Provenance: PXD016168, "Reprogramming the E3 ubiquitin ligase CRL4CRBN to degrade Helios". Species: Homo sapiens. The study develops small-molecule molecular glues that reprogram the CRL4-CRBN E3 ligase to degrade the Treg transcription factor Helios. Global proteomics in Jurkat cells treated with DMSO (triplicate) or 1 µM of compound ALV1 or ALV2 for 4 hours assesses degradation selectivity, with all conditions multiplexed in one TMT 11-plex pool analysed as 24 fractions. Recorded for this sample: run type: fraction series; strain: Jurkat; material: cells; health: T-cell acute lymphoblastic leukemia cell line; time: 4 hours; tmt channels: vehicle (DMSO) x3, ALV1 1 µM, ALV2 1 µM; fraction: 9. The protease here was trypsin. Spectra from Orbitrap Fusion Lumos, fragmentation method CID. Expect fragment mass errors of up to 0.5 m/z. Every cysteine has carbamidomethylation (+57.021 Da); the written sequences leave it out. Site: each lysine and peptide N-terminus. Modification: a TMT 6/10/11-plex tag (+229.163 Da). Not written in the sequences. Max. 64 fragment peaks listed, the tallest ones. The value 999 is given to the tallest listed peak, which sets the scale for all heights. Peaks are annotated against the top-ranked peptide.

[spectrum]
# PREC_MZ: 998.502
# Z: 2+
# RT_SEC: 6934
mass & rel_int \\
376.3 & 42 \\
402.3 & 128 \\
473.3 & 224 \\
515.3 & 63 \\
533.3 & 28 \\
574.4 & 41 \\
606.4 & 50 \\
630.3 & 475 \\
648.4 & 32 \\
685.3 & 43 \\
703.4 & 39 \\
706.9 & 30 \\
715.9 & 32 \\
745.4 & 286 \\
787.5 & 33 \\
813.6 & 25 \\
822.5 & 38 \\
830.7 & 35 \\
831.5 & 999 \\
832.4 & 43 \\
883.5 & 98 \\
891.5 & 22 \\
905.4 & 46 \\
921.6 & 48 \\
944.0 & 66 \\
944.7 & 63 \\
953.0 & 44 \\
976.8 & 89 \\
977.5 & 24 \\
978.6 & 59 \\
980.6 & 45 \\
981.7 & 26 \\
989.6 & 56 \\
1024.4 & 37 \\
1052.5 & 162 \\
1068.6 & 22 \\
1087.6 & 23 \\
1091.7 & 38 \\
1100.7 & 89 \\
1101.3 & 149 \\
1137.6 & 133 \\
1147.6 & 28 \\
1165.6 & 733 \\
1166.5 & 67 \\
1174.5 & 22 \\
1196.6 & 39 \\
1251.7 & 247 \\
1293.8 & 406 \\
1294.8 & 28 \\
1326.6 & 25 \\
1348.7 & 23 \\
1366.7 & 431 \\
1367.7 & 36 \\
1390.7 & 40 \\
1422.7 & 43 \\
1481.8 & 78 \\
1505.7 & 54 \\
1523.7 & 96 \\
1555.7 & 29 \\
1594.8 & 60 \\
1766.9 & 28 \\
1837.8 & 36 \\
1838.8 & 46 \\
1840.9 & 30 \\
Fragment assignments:
- 831.5: y5
- 1165.6: b8
- 630.3: b4
- 1366.7: y9
- 745.4: b5
- 1251.7: y8
- 473.3: y2
- 1052.5: b7
- 1137.6: a8
- 402.3: b2
- 1523.7: b11
- 1481.8: y10
- 1166.5: b8 iso1
- 944.7: y6
- 515.3: b3
- 1594.8: y11
- 989.6: precursor-H2O^2
- 1505.7: b11-H2O
- 905.4: b6
- 832.4: y5 iso1
- 1422.7: b10
- 376.3: y1
- 574.4: y3
- 1091.7: y7
- 1367.7: y9 iso1
- 1147.6: b8-H2O
- 1348.7: y9-H2O
Candidate: GDLN(+0.98)DCFIPCTPK (almost certain, 99%)
Elemental formula: C81[13C]8H140N18[15N]2O27S2
Monoisotopic mass: 1994.9847 Da
Intensity explained: 71%
Backbone bonds with an ion: 10 of 12
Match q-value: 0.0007
Source protein: C-1-tetrahydrofolate synthase, cytoplasmic (MTHFD1, P11586)
Protein positions: 138-150
Organism: Homo sapiens